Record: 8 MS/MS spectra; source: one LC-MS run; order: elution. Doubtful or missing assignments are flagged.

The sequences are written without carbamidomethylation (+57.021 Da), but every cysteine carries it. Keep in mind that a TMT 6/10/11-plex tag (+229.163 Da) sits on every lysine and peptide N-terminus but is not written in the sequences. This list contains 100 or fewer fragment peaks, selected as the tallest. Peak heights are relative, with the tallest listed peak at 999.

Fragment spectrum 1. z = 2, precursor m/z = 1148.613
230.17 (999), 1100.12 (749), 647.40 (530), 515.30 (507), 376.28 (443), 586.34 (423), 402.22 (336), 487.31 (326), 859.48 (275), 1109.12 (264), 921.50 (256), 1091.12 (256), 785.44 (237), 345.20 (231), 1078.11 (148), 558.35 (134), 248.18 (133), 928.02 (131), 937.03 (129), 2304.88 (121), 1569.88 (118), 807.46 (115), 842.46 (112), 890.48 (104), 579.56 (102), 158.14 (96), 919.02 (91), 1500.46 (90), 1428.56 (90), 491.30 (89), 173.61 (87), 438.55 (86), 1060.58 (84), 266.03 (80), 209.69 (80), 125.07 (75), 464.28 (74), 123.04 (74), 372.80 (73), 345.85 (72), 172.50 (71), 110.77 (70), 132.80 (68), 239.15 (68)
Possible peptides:
- DGLAPEKTS[Phospho]PDRDK [favoured]
- DGLAPEKT[Phospho]SPDRDK [outside chance]
From protein: Arginine/serine-rich coiled-coil protein 2 (RSRC2, Q7L4I2)
Annotated peaks, assuming the first: intact tag = 230.17; b1+ = 345.20; y1+ = 376.28; b2+ = 402.22; a3+ = 487.31; y2+ = 491.30; b3+ = 515.30; a4+ = 558.35; b4+ = 586.34; y3+ = 647.40; y5-NH3+ = 842.46; y5+ = 859.48

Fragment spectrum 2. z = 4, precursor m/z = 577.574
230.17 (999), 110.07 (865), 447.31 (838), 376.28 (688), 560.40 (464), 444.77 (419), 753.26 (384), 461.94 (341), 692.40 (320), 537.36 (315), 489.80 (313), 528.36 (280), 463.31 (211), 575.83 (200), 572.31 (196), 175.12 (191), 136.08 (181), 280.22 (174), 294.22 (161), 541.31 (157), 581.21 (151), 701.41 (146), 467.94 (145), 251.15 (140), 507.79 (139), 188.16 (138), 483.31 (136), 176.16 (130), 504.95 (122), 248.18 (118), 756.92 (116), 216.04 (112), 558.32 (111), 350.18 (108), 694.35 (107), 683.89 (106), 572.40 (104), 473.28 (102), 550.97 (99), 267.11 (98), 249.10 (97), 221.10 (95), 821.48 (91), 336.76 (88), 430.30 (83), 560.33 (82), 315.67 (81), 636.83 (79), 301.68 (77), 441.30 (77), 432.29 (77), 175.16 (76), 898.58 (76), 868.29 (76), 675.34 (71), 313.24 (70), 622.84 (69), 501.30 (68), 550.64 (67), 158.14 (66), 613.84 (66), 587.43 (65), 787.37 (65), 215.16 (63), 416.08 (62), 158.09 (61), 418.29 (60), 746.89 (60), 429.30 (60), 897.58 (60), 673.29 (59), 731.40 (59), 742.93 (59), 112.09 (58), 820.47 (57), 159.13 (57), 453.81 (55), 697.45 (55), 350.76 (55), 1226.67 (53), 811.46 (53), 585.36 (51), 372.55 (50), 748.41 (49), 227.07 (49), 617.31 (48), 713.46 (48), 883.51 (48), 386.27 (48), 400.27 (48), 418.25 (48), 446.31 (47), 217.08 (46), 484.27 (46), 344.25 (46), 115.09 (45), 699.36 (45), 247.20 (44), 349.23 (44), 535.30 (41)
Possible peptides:
- RDES[Phospho]LKVDEHLAK [secure]
Monoisotopic mass: 2306.2604 Da | From protein: Annexin A3 (ANXA3, P12429)
Annotated peaks: immonium H = 110.07; immonium R-NH3 = 112.09; intact tag = 230.17; b2++ = 251.15; b3++ = 315.67; y4++ = 349.23; b4-H3PO4++ = 350.18; y1+ = 376.28; b1+ = 386.27; y2-H2O+ = 429.30; y2+ = 447.31; b2-NH3+ = 484.27; b2+ = 501.30; y3+ = 560.40; b6-H3PO4++ = 585.36; b8-H3PO4++ = 692.40; y4+ = 697.45; b4-H3PO4+ = 699.36; b9-H3PO4++ = 756.92

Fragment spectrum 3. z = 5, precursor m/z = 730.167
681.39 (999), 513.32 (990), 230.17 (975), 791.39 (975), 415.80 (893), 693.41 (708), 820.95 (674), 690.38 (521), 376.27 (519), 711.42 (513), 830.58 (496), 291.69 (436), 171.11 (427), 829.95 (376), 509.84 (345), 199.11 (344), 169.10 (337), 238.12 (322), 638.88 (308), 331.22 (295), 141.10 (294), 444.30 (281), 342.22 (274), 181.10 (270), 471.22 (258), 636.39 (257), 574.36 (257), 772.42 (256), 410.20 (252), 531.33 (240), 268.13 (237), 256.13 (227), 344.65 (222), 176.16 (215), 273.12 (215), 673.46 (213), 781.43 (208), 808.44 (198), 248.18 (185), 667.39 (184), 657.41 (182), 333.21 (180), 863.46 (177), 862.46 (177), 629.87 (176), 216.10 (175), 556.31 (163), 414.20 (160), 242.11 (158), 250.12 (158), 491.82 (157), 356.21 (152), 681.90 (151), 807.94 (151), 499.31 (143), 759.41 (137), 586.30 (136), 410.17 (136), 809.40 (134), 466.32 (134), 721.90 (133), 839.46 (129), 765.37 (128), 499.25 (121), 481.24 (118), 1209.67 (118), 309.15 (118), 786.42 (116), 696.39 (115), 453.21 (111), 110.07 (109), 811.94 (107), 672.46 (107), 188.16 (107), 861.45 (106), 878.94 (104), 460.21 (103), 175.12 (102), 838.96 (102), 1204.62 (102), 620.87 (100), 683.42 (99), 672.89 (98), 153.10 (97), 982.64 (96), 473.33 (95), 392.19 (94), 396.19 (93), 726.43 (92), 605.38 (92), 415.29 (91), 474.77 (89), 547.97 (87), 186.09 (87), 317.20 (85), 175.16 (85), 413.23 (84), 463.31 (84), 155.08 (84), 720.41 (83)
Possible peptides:
- TLS[Phospho]PTPASATAPTSQGIPTS[Phospho]DEESTPKK [uncertain]
- TLS[Phospho]PTPASATAPTSQGIPT[Phospho]SDEESTPKK [outside chance]
- TLSPT[Phospho]PASATAPTSQGIPTS[Phospho]DEESTPKK [outside chance]
- TLSPT[Phospho]PASATAPTSQGIPT[Phospho]SDEESTPKK [outside chance]
From protein: Inner centromere protein (INCENP, Q9NQS7)
Annotated peaks, assuming the first: intact tag = 230.17; int. PAS-H2O = 238.12; int. PAS = 256.13; int. SQG = 273.12; b1+ = 331.22; y1+ = 376.27; int. PTSQ = 414.20; y3++ = 415.80; b2+ = 444.30; y4++ = 466.32; int. PTSQG = 471.22; int. PASATA = 499.25; y5++ = 509.84; b3-H3PO4+ = 513.32; y6++ = 574.36; y11+++ = 586.30; y7-H2O++ = 629.87; y7++ = 638.88; y8++ = 696.39; b5-H3PO4+ = 711.42; y10-H3PO4++ = 781.43; b5-H2O+ = 791.39; b5+ = 809.40; y11-H3PO4++ = 829.95; y3+ = 830.58; y11++ = 878.94; b11-H3PO4+ = 1209.67

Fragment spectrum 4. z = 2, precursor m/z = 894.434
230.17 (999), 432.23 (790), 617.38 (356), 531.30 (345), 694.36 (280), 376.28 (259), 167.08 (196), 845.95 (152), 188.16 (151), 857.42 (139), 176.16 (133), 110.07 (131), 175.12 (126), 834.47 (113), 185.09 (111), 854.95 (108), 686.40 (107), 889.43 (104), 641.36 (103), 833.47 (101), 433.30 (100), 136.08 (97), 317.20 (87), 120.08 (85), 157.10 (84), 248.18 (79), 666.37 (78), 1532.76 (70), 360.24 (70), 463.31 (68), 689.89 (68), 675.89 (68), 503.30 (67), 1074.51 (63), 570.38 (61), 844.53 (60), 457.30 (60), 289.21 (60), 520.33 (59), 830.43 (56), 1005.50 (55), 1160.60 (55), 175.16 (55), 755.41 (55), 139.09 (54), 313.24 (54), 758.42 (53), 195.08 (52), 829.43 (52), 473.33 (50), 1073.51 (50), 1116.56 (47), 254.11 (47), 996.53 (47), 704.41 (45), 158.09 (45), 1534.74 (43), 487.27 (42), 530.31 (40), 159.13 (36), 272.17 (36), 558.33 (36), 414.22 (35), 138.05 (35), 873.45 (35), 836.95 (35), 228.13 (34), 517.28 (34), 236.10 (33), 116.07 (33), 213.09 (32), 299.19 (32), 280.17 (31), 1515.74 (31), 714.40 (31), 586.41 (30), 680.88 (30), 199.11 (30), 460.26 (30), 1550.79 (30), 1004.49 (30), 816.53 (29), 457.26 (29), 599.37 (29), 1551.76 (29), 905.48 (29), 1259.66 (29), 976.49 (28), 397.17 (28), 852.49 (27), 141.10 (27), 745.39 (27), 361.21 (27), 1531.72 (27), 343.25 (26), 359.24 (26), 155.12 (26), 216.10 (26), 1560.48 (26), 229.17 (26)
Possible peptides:
- SDVYYFS[Phospho]PSGK [secure]
Monoisotopic mass: 1786.8585 Da | From protein: Methyl-CpG-binding domain protein 2 (MBD2, Q9UBB5)
Annotated peaks: immonium F = 120.08; immonium Y = 136.08; intact tag = 230.17; a1+ = 289.21; b1+ = 317.20; y1+ = 376.28; b2-H2O+ = 414.22; b2+ = 432.23; y2+ = 433.30; a3+ = 503.30; y3+ = 520.33; b3+ = 531.30; y4-H2O+ = 599.37; y4+ = 617.38; a4+ = 666.37; y5-H3PO4+ = 686.40; b4+ = 694.36; a5+ = 829.43; y6-H3PO4+ = 833.47; b5+ = 857.42; a6+ = 976.49; y7-H3PO4+ = 996.53; b6+ = 1004.49; b7-H3PO4+ = 1073.51; b7-H3PO4+ M+1 = 1074.51

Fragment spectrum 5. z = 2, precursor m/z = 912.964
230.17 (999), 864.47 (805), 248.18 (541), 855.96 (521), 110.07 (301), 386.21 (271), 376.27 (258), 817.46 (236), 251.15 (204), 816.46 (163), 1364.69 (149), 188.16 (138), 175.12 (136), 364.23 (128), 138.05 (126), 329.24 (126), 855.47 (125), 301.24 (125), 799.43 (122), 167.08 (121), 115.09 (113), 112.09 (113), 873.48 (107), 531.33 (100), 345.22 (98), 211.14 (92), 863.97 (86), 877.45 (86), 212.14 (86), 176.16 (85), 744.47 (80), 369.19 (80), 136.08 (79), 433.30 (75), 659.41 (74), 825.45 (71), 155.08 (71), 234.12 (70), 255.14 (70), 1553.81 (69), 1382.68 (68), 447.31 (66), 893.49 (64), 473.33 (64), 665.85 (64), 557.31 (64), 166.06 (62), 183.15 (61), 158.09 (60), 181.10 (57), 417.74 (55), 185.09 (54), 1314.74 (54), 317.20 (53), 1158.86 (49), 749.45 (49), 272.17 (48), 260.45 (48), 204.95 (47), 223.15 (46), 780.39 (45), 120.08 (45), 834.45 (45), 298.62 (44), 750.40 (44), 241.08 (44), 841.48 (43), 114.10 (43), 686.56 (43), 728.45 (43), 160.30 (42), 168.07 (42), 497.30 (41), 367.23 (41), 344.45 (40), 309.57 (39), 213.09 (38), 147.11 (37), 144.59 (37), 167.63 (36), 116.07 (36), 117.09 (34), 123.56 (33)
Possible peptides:
- VSFRDPLVS[Phospho]EGGPR [favoured]
- VS[Phospho]FRDPLVSEGGPR [outside chance]
From protein: Prickle planar cell polarity protein 3 (PRICKLE3, O43900)
Annotated peaks, assuming the first: immonium R-NH3 = 112.09; immonium F = 120.08; y1-NH3+ = 158.09; y1+ = 175.12; intact tag = 230.17; y2-NH3+ = 255.14; y2+ = 272.17; a1+ = 301.24; b1+ = 329.24; y4-NH3+ = 369.19; y4+ = 386.21; b5-H2O+ = 816.46; precursor-H3PO4++ = 863.97; y9-H3PO4+ = 893.49

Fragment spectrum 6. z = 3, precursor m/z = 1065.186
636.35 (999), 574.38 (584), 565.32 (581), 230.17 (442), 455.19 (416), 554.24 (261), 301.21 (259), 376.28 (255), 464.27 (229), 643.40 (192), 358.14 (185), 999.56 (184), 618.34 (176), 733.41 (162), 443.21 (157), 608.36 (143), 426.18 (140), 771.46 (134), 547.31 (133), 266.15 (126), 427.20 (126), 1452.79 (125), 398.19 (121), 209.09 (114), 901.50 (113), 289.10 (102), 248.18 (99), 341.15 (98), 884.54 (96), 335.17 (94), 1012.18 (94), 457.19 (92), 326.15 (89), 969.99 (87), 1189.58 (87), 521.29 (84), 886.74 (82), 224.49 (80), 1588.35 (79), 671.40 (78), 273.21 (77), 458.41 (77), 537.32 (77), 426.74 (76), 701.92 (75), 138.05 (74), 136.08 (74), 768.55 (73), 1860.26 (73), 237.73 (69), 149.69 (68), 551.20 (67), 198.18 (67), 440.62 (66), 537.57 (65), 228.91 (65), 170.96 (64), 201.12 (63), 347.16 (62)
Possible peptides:
- AYTAPPACQPPMEPENLDLQS[Phospho]PTK [secure]
Monoisotopic mass: 3192.5278 Da | From protein: B-cell lymphoma 6 protein (BCL6, P41182)
Annotated peaks: immonium Y = 136.08; intact tag = 230.17; int. APP = 266.15; a1+ = 273.21; int. CQ = 289.10; b1+ = 301.21; int. PPM = 326.15; int. PEN = 341.15; int. PME = 358.14; y1+ = 376.28; int. PPAC = 426.18; int. PPME = 455.19; int. PACQ = 457.19; b2+ = 464.27; a3+ = 537.32; b3-H2O+ = 547.31; int. PPACQ = 554.24; b3+ = 565.32; y3+ = 574.38; a4+ = 608.36; b4-H2O+ = 618.34; b4+ = 636.35; y4-H3PO4+ = 643.40; b5+ = 733.41; y5-H3PO4+ = 771.46; y6-H3PO4+ = 884.54; b7+ = 901.50; y7-H3PO4+ = 999.56; b9+ = 1189.58; y11-H3PO4+ = 1452.79

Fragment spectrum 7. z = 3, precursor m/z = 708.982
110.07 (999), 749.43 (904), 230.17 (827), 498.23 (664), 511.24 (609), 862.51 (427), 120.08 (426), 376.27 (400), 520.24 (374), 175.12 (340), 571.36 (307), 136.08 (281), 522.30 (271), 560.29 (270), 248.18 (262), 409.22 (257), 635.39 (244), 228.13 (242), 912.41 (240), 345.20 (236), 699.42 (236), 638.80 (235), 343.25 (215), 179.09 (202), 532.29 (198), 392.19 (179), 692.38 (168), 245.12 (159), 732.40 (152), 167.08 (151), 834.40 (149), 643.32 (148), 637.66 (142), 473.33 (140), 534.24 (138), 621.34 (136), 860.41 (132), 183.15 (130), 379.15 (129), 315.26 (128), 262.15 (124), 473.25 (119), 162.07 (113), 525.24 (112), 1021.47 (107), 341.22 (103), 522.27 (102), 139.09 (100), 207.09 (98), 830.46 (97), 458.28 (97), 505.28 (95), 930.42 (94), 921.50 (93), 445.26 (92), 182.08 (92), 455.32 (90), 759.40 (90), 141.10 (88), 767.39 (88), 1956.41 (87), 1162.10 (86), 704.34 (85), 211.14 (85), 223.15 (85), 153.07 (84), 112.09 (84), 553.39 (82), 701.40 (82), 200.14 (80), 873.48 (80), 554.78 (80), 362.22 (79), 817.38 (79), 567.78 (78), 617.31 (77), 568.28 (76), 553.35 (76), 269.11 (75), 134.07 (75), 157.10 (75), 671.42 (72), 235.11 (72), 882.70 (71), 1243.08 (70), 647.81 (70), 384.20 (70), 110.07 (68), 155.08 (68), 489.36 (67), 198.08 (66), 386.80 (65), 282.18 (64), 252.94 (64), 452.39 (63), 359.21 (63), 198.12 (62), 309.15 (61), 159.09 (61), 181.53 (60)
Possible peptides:
- DQSTS[Phospho]MS[Phospho]HINLLFSR [uncertain]
- DQST[Phospho]SMS[Phospho]HINLLFSR [outside chance]
- DQST[Phospho]S[Phospho]MSHINLLFSR [outside chance]
From protein: Protein FAM171A1 (FAM171A1, Q5VUB5)
Annotated peaks, assuming the first: immonium H = 110.07; immonium R-NH3 = 112.09; immonium F = 120.08; y1+ = 175.12; intact tag = 230.17; y2-NH3+ = 245.12; y2+ = 262.15; int. INL = 341.22; b1+ = 345.20; y3-NH3+ = 392.19; y3+ = 409.22; a2+ = 445.26; b2+ = 473.25; y4-NH3+ = 505.28; y4+ = 522.30; a3+ = 532.29; b3+ = 560.29; y5+ = 635.39; b4-H2O+ = 643.32; y6-NH3+ = 732.40; y6+ = 749.43; y7+ = 862.51

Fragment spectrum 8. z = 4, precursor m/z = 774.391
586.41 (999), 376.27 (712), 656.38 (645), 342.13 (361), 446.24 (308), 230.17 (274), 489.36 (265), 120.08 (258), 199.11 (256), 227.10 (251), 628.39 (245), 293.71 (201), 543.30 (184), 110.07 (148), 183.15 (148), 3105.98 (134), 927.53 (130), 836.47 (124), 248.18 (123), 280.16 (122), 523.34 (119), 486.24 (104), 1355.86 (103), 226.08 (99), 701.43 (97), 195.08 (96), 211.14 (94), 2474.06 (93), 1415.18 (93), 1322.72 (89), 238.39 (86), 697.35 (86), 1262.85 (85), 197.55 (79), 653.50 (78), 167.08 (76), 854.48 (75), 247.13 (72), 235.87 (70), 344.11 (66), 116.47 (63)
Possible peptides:
- SEPLPTFNQFS[Phospho]PISSPEPEDPIK [uncertain]
- SEPLPTFNQFSPISS[Phospho]PEPEDPIK [outside chance]
- SEPLPTFNQFSPIS[Phospho]SPEPEDPIK [outside chance]
From protein: Zinc finger protein 592 (ZNF592, Q92610)
Annotated peaks, assuming the first: immonium F = 120.08; int. PL-CO = 183.15; int. PT = 199.11; int. PL = 211.14; int. EP = 227.10; intact tag = 230.17; y3++ = 293.71; int. PED = 342.13; y1+ = 376.27; b2+ = 446.24; y2+ = 489.36; b3+ = 543.30; y3+ = 586.41; a4+ = 628.39; b4+ = 656.38; y4+ = 701.43; b6-H2O+ = 836.47; b6+ = 854.48; y6+ = 927.53

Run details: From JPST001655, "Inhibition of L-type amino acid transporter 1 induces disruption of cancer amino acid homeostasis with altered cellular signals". The origin of the sample is Homo sapiens. Phosphoproteomics of three human biliary tract cancer cell lines treated briefly with the LAT1 inhibitor JPH203 versus untreated controls. Cells were treated for 15 or 30 minutes to find immediate phosphorylation signaling changes. Conditions of this sample: material: biliary tract cancer cells; strain: KKU-213; time: 30 min; extract: Fe(III)-IMAC phosphopeptide enrichment. Proteins were subjected to digestion with trypsin. Instrument: Q Exactive.